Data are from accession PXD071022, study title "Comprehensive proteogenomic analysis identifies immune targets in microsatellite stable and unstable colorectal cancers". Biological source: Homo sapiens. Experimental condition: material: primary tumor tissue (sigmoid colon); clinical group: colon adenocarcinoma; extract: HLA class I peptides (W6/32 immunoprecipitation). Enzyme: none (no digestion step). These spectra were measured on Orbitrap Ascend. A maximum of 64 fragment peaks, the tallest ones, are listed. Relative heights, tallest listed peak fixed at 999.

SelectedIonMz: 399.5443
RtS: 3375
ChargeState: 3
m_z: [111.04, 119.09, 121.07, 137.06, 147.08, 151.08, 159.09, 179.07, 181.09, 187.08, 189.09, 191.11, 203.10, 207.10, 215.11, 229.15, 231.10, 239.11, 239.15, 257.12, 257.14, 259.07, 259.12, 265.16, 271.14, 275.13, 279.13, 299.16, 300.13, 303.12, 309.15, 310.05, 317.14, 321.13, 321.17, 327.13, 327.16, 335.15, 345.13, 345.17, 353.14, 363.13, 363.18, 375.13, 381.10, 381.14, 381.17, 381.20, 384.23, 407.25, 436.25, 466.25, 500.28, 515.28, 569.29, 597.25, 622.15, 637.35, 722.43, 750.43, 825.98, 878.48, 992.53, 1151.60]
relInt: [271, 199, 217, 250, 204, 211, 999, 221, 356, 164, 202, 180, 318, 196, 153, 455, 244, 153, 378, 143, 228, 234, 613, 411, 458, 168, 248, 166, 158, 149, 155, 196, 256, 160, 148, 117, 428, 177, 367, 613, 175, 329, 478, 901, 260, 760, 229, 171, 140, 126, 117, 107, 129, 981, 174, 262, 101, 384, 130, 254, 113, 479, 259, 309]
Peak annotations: 159.09 is imm W | 878.48 is b7 | 637.35 is b5 | 203.10 is a2 | 992.53 is b8 | 750.43 is b6 | 231.10 is b2 | 722.43 is a6 | 500.28 is b4
Top hit: TELRHLQNW
Certainty: 0.99
Mods: none
Formula: C53H81N17O15
Monoisotopic mass: 1195.6098 Da
Error: +1.1 ppm
Matched intensity: 17%
Bond coverage: 6 of 8
Precursor neutral mass: 1195.611 Da
Residues whose order the peaks leave open: T1-E2, L3-R4